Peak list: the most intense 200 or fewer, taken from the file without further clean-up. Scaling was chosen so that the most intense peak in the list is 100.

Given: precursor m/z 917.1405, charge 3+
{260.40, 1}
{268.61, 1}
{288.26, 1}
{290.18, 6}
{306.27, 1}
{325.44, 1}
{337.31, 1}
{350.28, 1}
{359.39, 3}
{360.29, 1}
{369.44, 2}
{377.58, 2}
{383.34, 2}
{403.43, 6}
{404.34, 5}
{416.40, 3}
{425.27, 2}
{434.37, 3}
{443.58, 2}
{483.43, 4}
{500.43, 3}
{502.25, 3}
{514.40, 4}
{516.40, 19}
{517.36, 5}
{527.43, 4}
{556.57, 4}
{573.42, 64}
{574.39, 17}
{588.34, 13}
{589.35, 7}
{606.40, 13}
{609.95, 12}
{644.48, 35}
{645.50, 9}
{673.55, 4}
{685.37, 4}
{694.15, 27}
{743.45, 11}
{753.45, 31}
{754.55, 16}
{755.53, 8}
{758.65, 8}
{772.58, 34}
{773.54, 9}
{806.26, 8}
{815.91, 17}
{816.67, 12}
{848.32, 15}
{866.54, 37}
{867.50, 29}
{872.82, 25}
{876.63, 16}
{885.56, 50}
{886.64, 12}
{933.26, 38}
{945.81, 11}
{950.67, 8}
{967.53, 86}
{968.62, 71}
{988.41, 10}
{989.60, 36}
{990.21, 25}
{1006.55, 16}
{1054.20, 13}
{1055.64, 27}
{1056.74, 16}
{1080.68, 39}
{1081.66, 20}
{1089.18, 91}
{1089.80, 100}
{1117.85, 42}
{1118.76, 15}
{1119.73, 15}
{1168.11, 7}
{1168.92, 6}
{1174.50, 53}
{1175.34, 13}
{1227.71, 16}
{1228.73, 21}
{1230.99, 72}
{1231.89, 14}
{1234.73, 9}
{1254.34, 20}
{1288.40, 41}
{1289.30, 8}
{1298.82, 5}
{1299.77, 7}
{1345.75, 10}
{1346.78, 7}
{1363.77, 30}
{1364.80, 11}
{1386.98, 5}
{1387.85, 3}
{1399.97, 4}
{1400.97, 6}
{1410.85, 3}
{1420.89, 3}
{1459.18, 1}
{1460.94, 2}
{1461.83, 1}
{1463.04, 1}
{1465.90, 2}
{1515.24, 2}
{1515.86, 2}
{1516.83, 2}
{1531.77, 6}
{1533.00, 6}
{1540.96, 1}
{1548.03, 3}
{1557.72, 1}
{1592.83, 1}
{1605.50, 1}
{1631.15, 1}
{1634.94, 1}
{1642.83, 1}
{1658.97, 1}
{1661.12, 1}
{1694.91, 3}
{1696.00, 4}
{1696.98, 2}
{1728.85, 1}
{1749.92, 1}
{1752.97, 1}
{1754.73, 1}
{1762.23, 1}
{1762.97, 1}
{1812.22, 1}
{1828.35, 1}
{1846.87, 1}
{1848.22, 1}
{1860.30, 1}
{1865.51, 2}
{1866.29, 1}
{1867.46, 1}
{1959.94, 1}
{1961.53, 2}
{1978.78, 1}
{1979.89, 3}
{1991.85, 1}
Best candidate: SLSQSFENLLDEPAYGLIQAGLLDR (secure)
Calculated mass: 2748.3970 Da; Matched intensity: 52%; Bond coverage: 17 of 24; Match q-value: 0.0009; Measured neutral mass: 2748.400 Da; Stretches of unproven order: S1-Q4, S5-L9
Peak assignments: 290.18 is y2, 403.43 is y3, 416.40 is b4, 516.40 is y4, 517.36 is y4 13C, 573.42 is y5, 574.39 is y5 13C, 609.95 is y11++, 644.48 is y6, 673.55 is b12-H2O++, 694.15 is y13++, 758.65 is y14++, 772.58 is y7, 773.54 is y7 13C, 815.91 is y15++, 848.32 is b15++, 872.82 is y16++, 876.63 is b16++, 885.56 is y8, 886.64 is y8 13C, 933.26 is b17++, 989.60 is b18++, 1006.55 is b9, 1055.64 is y10, 1056.74 is y10 13C, 1089.18 is b20++, 1117.85 is b21++, 1174.50 is b22++, 1230.99 is b23++, 1234.73 is b11, 1288.40 is b24++, 1345.75 is b12-H2O, 1346.78 is b12-H2O 13C, 1363.77 is b12, 1364.80 is b12 13C, 1386.98 is y13, 1387.85 is y13 13C, 1460.94 is b13, 1461.83 is b13 13C, 1515.86 is y14, 1531.77 is b14, 1694.91 is b15, 1696.00 is b15 13C

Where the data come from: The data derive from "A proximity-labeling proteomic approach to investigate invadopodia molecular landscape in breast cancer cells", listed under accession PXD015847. Material from Homo sapiens was analysed. Conditions of this sample: strain: MDA-MB-231; material: cells; extract: avidin pulldown of biotinylated proteins. Protein digestion was performed with trypsin. The mass spectrometer used for acquisition was LTQ Orbitrap Velos. The fragment scans are low resolution (about ±0.5 m/z).